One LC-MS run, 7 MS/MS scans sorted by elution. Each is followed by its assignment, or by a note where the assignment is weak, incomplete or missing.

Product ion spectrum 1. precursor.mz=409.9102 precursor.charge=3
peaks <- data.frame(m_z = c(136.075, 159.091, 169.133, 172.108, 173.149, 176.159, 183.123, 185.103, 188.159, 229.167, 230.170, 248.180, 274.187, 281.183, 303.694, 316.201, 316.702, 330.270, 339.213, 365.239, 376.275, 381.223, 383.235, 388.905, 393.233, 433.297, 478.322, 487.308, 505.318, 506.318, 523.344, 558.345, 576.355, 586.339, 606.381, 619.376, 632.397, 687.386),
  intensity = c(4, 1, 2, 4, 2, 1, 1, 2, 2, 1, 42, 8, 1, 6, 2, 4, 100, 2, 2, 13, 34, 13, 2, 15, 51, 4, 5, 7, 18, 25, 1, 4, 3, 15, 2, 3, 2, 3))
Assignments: none
Potential peptides: no reliable match

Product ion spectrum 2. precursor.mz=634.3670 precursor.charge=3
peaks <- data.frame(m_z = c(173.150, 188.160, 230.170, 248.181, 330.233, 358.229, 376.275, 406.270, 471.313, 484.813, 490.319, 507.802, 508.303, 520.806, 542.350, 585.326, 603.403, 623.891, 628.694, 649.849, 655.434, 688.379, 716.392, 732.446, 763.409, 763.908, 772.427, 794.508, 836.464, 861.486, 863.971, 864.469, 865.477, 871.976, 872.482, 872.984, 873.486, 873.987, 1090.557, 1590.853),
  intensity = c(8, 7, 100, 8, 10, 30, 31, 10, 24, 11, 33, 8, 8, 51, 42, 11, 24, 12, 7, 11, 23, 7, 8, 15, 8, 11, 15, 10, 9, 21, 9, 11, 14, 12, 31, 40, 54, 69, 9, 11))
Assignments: none
Potential peptides: not identified

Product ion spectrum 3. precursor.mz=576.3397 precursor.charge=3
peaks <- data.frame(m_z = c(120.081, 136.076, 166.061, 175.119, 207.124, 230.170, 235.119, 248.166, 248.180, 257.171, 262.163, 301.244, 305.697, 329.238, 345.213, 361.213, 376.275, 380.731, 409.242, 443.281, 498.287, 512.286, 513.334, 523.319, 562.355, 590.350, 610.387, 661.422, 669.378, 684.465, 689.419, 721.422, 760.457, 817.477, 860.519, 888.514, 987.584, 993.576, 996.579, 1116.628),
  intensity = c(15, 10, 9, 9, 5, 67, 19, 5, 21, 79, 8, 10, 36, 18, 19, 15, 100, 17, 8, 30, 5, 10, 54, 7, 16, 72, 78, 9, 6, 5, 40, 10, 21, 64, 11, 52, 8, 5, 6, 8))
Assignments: none
Potential peptides: unidentified

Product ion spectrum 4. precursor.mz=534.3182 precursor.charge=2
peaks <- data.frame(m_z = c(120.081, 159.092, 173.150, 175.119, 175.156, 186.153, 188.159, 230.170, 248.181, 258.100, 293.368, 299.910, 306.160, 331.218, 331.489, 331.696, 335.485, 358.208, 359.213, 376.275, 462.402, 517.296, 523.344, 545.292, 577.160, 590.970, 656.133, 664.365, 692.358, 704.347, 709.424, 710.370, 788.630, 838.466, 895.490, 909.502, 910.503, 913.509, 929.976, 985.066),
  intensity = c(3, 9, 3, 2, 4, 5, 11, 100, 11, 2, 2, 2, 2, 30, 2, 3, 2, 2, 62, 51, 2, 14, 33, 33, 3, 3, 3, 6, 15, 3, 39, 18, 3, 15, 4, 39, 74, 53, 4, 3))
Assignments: none
Potential peptides: unassigned

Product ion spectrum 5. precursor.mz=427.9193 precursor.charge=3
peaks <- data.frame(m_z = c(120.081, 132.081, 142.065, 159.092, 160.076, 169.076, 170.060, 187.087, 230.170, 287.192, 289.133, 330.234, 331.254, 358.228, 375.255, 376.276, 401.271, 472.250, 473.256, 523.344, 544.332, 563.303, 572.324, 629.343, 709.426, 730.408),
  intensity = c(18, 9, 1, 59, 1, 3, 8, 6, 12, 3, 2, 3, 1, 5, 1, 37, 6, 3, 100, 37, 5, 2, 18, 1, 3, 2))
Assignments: none
Potential peptides: no reliable match

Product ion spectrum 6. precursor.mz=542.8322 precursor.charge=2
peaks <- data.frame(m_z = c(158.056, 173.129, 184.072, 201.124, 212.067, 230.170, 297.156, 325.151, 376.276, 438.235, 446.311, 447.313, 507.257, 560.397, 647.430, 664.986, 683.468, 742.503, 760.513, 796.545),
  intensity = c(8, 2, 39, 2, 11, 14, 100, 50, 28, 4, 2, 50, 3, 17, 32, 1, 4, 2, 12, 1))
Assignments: none
Potential peptides: none found

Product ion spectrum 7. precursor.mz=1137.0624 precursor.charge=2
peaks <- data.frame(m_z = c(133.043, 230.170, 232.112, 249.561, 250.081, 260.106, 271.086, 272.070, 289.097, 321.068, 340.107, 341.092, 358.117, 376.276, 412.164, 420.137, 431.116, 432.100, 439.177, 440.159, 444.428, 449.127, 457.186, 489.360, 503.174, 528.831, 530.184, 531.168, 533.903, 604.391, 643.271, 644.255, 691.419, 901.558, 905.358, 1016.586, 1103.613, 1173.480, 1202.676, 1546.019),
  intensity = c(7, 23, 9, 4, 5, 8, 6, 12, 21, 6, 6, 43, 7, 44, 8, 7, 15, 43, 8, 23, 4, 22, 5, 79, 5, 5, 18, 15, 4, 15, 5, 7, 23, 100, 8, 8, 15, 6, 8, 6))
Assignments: none
Potential peptides: unassigned

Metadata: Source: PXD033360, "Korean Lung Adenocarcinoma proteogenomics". The material is from Homo sapiens. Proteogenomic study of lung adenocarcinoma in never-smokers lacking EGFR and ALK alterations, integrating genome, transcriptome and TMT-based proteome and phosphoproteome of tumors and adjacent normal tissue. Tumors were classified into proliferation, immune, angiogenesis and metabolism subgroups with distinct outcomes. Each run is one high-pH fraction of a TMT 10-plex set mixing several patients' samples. The peptides come from proteins digested with trypsin. Setup: Q Exactive, HCD.